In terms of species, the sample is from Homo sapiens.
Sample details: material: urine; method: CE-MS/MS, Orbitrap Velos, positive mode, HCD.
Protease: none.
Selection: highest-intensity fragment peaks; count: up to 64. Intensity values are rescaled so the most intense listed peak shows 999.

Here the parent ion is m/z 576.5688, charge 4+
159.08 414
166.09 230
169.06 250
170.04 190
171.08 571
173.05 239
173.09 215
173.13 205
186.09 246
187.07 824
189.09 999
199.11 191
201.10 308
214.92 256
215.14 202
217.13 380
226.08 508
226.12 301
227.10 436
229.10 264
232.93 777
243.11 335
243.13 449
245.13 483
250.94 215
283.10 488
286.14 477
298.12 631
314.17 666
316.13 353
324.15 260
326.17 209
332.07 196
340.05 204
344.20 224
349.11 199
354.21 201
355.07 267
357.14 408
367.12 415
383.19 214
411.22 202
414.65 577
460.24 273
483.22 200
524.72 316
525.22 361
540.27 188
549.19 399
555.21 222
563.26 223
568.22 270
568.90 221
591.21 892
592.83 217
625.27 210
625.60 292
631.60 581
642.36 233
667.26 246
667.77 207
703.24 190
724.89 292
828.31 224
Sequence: LEAIPMSIPPEVKFNKPFVF (confidence 0.60)
Annotation:
- 166.09: y1
- 215.14: a2
- 243.13: b2
- 314.17: b3
- 724.89: y12++